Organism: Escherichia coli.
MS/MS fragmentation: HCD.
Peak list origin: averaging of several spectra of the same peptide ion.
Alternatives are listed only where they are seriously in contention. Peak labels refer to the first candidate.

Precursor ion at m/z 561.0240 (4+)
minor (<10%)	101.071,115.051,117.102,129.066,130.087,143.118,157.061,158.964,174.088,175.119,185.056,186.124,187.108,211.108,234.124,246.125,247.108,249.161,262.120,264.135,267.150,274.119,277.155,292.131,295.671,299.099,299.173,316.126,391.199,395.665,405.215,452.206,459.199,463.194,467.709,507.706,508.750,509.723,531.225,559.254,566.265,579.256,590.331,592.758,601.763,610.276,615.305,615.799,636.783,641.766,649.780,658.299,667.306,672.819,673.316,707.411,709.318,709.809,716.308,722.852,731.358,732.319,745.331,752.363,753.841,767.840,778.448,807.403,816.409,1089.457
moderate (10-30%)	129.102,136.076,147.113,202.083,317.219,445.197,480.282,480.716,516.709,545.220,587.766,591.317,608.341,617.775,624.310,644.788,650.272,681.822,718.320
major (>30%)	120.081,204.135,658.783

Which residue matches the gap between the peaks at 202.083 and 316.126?
Peak-to-peak difference 114.043; matches asparagine (N), residue mass 114.043.

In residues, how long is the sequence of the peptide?
Number of residues: 20.

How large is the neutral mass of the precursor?
From (m/z − 1.00728) × 4 we get 2240.067 Da.

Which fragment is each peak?
imm. Q	101.07
imm. F	120.08
y1-18	129.10
y1-17	130.09
imm. Y	136.08
y1	147.11
a2	174.09
b2-17	185.06
y2-18	186.12
y2-17	187.11
b2	202.08
y2	204.14
int(NF-28)	234.12
int(YL-28)	249.16
int(NF)	262.12
int(QY-28)	264.14
int(YL)	277.16
int(QY)	292.13
b3-17	299.10
int(AVQ)	299.17
b3	316.13
y3	317.22
int(VQY)	391.20
int(QYL)	405.22
b4	463.19
y4	480.28
y5-17	591.32
y5	608.34
y12-18^2	672.82
y12-17^2	673.32
y12^2	681.82
y6	707.41
y13-17^2	722.85
y13^2	731.36
y7	778.45
y15-18^2	807.40
y15^2	816.41

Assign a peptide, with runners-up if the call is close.
NSNFFGLVDGLNFAVQYLGK plus a potassium ion in place of a proton (+37.956 Da), site not determined
Probability correct: 99%

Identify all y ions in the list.
y1, y2, y3, y4, y5, y6, y7, y12, y13 and y15.